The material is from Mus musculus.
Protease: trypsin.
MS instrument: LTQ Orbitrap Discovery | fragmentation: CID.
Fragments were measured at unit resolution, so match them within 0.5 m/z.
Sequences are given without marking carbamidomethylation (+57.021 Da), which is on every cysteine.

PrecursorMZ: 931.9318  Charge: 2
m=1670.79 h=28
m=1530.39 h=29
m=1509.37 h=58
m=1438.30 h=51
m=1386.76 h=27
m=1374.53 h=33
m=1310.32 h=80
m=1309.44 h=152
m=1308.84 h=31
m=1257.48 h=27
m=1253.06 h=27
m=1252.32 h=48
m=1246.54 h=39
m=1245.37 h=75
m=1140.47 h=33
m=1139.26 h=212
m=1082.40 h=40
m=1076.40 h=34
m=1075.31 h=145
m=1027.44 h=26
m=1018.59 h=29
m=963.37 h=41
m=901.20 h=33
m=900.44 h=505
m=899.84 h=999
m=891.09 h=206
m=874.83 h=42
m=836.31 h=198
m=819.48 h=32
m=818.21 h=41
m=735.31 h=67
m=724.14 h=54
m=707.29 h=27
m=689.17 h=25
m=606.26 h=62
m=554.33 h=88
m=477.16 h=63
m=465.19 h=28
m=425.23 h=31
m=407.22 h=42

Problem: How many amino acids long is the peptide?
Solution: The peptide is 18 residues long.

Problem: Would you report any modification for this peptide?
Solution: Yes. Modification list: cyclisation to pyroglutamate on the N-terminus and oxidation on M9.

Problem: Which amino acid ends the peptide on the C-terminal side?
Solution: K (lysine).

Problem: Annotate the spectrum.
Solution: a9 (900.44); y11 (1139.26); y8 (836.31); y13 (1309.44); b5 (554.33); y13 isotope (1310.32); y7 (735.31); y5 (477.16); y6 (606.26); b7 (724.14); y12 (1252.32); b4-H2O (407.22); y8-H2O (818.21); y10 (1082.40); b4 (425.23); b15 (1530.39); b7-NH3 (707.29); b12 (1257.48); b13 (1386.76); b10 (1027.44)

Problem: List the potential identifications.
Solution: [Gln->pyro-Glu]-QNKAEGLGM[Oxidation]VTEEGSGEK
Confidence in the match: 0.99

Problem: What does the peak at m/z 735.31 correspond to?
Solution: The ion y7 gives the peak at m/z 735.31; it corresponds to the last 7 residues (EEGSGEK), charge 1+.